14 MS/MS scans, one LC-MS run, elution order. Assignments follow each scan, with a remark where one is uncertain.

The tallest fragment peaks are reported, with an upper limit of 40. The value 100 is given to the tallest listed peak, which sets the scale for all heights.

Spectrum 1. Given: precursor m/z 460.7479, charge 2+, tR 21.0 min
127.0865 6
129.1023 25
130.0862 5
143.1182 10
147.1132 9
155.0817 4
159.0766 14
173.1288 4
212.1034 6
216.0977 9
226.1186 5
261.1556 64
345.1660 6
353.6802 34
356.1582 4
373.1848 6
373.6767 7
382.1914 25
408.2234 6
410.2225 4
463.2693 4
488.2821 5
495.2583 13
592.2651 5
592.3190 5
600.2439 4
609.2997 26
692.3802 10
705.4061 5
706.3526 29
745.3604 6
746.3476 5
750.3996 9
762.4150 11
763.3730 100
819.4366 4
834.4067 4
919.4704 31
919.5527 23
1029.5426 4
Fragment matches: 147.11 y1, 463.27 y4, 592.32 y5, 705.41 y6, 762.42 y7, 819.44 y8, 410.22 y8²⁺, 159.08 b2, 216.10 b3, 129.10 y1-H2O, 130.09 y1-NH3
Candidate sequences: {"TGGLEGKMK": "high"}
Probable second peptide in the scan: SAGPNSFNK [z=2] - 261.16 y2, 408.22 y3, 495.26 y4, 609.30 y5, 706.35 y6, 763.37 y7, 834.41 y8

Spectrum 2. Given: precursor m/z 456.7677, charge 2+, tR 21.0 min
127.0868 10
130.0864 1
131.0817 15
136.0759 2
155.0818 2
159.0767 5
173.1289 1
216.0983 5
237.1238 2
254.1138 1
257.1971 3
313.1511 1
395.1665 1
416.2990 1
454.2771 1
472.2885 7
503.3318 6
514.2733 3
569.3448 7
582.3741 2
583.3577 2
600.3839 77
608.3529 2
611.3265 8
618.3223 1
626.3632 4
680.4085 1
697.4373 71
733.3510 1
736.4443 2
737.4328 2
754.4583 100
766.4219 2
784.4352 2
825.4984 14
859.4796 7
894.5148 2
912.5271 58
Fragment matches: 416.30 y3, 503.33 y4, 600.38 y5, 697.44 y6, 754.46 y7, 825.50 y8, 159.08 b2, 216.10 b3, 313.15 b4, 766.42 b8, 130.09 y1-NH3, 582.37 y5-H2O, 583.36 y5-NH3, 680.41 y6-NH3, 736.44 y7-H2O, 737.43 y7-NH3, 131.08 a2, 912.53 precursor, 127.09 internal GP-CO, 155.08 internal GP, 454.28 internal PSLR
Candidate sequences: {"SAGPPSLRK": "very high"}

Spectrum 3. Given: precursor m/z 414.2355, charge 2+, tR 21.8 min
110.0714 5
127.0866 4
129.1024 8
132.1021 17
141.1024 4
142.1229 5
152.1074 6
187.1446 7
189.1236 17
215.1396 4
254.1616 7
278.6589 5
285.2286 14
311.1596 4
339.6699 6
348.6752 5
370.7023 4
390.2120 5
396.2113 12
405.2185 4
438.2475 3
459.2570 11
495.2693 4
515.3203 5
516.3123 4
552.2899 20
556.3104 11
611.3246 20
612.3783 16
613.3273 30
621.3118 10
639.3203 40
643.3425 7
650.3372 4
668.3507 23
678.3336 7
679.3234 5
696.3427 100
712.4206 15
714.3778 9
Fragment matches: 459.26 y5, 556.31 y6, 278.66 y6²⁺, 613.33 y7, 714.38 y8, 215.14 b2, 129.10 y1-H2O, 187.14 a2
Candidate sequences: {"LTGPPGTGK": "very high"}
Probable second peptide in the scan: RPPSGGSGL [z=2] - 132.10 y1, 189.12 y2, 254.16 b2, 438.25 b4, 495.27 b5, 552.29 b6, 639.32 b7, 696.34 b8

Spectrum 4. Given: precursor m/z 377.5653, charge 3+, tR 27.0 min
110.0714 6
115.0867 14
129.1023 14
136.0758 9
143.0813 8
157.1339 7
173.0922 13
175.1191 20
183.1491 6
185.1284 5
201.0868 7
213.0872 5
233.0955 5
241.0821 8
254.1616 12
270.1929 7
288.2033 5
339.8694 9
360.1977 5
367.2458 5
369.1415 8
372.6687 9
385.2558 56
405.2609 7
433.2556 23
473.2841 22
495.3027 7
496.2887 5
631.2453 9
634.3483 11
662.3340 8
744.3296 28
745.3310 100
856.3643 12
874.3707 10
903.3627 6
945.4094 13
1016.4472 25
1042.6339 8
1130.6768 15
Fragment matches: 288.20 y2, 473.28 y4, 270.19 b2, 433.26 b3, 405.26 a3, 1130.68 precursor, 136.08 imm(Y)
Candidate sequences: {"RIYPKGQRL": "high"}

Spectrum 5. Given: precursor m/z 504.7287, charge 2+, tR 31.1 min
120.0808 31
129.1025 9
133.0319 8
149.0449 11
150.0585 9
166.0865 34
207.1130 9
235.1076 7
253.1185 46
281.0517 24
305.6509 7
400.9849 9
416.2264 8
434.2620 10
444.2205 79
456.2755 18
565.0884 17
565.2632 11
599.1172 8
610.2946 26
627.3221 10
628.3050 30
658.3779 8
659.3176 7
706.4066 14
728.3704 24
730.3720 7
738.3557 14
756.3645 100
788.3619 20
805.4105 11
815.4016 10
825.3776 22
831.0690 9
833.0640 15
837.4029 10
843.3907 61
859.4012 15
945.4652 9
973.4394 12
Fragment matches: 150.06 y1, 659.32 b6, 788.36 b7, 859.40 b8
Candidate sequences: {"KQMAAEEAM": "high"}
Probable second peptide in the scan: RSAEPSQSF [z=2] - 166.09 y1, 253.12 y2, 444.22 b4, 565.26 y5, 628.31 b6, 756.36 b7, 843.39 b8

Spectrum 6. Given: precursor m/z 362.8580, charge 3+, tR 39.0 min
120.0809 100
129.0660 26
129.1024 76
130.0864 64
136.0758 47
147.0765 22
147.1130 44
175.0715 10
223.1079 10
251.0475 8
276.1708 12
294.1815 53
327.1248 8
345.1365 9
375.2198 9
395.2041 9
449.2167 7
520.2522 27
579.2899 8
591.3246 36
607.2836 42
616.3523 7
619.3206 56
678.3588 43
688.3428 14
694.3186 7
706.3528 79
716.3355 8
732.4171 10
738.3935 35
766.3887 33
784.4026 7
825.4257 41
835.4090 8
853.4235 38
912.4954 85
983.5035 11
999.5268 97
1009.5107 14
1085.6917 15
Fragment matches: 147.11 y1, 294.18 y2, 375.22 y6²⁺, 912.50 y7, 999.53 y8, 175.07 b2, 694.32 b6, 129.10 y1-H2O, 130.09 y1-NH3, 276.17 y2-H2O, 147.08 a2, 449.22 internal YRE, 520.25 internal YREA, 120.08 imm(F), 136.08 imm(Y)
Candidate sequences: {"SSYREAVFK": "very high"}

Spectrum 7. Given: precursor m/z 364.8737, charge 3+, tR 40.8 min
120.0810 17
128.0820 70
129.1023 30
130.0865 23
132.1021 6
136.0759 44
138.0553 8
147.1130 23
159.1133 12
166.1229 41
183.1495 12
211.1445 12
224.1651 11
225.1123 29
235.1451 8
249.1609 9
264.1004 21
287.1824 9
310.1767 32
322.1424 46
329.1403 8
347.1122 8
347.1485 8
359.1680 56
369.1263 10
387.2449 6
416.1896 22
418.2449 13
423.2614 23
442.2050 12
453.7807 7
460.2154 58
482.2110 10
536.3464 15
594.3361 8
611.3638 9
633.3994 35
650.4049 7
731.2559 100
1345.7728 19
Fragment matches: 147.11 y1, 310.18 y2, 423.26 y3, 536.35 y4, 633.40 y5, 359.17 b3, 460.22 b4, 129.10 y1-H2O, 130.09 y1-NH3, 442.21 b4-H2O, 136.08 imm(Y)
Candidate sequences: {"RSDTPLIYK": "very high"}

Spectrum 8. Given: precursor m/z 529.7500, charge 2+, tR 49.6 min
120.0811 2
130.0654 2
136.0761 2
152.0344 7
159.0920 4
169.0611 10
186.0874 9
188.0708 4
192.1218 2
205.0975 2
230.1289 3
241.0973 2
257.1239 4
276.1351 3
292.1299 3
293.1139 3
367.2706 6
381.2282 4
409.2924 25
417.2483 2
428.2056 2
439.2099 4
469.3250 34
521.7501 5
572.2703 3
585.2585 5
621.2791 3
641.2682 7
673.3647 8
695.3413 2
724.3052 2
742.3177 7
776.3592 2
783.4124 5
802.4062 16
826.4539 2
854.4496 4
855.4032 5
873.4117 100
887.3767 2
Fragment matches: 572.27 y5, 776.36 y7, 873.41 y8, 186.09 b2, 855.40 y8-H2O, 428.21 y8-H2O²⁺, 169.06 b2-NH3, 205.10 internal GF, 439.21 internal PGFH, 641.27 internal PGFHSD, 120.08 imm(F)
Candidate sequences: {"GQPGFHSDTL": "high"}

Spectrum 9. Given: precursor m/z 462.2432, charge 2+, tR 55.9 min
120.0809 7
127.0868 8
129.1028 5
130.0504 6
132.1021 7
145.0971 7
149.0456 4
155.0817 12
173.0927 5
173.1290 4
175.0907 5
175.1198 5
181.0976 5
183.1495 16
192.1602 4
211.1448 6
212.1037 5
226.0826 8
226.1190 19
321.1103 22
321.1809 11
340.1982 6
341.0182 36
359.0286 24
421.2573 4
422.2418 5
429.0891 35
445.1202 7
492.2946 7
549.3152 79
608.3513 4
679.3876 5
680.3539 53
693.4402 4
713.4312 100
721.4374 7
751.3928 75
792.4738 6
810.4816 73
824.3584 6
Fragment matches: 175.12 y1, 421.26 y3, 492.29 y4, 549.32 y5, 680.35 y6, 751.39 y7, 173.09 b2, 155.08 b2-H2O, 226.12 b3-H2O, 145.10 a2, 120.08 imm(F)
Candidate sequences: {"ATAMGAFVR": "very high"}

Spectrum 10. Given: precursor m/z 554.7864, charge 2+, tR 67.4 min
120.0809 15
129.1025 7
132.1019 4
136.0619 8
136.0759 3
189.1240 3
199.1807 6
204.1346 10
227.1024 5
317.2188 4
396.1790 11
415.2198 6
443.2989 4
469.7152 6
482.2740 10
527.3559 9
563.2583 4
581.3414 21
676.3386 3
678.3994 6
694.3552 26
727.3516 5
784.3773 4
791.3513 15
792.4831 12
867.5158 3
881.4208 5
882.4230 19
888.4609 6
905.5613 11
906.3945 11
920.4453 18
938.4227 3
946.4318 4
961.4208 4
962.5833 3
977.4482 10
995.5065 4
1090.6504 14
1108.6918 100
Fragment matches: 132.10 y1, 189.12 y2, 415.22 y4, 482.27 b4, 694.36 b6, 920.45 b8, 676.34 b6-H2O
Candidate sequences: {"RLPDPDPEGL": "high"}
Probable second peptide in the scan: RVPLDPLIGK [z=2] - 204.13 y2, 317.22 y3, 527.36 y5, 581.34 b5, 678.40 b6

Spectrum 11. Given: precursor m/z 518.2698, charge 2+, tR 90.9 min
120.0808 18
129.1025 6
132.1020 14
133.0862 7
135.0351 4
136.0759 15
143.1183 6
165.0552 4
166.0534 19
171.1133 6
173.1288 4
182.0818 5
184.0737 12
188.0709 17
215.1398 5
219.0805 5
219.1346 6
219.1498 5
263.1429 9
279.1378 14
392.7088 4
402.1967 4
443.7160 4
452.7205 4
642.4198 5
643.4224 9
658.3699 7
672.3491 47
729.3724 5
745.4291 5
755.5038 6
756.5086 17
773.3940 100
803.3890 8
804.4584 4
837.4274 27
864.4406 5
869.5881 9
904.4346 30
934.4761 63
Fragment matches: 132.10 y1, 263.14 y2, 837.43 y7, 934.48 y8, 658.37 b6, 773.39 b7, 904.43 b8, 452.72 b8²⁺, 443.72 b8-H2O²⁺, 171.11 a2, 672.35 internal PGRVFD, 120.08 imm(F)
Candidate sequences: {"TPGRVFDML": "low", "TPGRVFDMI": "low"}
The sequence fits with Ile and with Leu.

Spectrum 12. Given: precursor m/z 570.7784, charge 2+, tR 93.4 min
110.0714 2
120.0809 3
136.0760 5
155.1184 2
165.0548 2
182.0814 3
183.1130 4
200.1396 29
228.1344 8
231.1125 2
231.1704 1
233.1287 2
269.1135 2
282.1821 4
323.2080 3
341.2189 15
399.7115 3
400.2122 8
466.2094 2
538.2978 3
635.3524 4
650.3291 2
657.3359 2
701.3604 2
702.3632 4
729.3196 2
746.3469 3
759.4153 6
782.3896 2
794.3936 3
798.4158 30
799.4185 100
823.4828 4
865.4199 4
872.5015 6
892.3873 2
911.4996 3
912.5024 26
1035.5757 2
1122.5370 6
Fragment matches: 182.08 y1, 466.21 y3, 650.33 y5, 865.42 y8, 657.34 b7-H2O, 794.39 b8-H2O, 110.07 imm(H), 120.08 imm(F), 136.08 imm(Y)
Candidate sequences: {"QFGSALAHFY": "high"}
Probable second peptide in the scan: NLLPYSLRY [z=2] - 228.13 b2, 341.22 b3, 538.30 y4, 701.36 y5, 798.42 y6, 911.50 y7

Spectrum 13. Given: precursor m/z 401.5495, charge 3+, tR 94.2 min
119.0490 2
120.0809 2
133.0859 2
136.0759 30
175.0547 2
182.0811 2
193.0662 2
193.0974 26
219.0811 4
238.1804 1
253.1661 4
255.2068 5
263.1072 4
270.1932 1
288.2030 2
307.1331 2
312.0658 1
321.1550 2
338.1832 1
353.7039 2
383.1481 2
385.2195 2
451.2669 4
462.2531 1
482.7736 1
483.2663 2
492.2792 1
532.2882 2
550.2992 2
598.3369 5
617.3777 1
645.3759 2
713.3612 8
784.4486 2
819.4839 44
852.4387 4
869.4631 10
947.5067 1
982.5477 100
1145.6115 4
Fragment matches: 182.08 y1, 338.18 y2, 451.27 y3, 598.34 y4, 713.36 y5, 869.46 y6, 982.55 y7, 1145.61 y8, 321.16 y2-NH3, 852.44 y6-NH3, 482.77 y7-H2O²⁺, 483.27 y7-NH3²⁺, 193.10 a2, 270.19 internal LR, 385.22 internal LRD, 532.29 internal LRDF, 120.08 imm(F), 136.08 imm(Y)
Candidate sequences: {"GYLRDFLRY": "very high"}

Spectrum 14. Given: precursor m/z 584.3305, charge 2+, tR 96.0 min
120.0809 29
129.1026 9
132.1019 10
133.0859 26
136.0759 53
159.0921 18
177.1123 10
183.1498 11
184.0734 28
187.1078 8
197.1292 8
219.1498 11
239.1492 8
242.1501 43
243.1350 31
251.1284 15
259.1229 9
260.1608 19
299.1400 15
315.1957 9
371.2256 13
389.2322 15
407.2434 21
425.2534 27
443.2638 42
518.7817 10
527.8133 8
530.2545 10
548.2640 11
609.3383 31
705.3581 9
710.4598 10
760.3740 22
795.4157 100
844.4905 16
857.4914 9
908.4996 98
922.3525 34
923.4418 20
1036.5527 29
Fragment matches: 132.10 y1, 260.16 y2, 609.34 b6, 795.42 b7, 908.50 b8, 1036.55 b9, 518.78 b9²⁺, 242.15 y2-H2O, 243.14 y2-NH3, 159.09 imm(W)
Candidate sequences: {"KPSPQAWLQL": "high"}

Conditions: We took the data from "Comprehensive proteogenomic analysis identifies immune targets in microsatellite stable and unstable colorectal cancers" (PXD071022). Species: Homo sapiens. The sample: material: primary tumor tissue (colon); clinical group: gastrointestinal stromal tumor; extract: HLA class I peptides (W6/32 immunoprecipitation). Note that the peptides were measured with no protease digestion. Spectra were acquired on Orbitrap Ascend.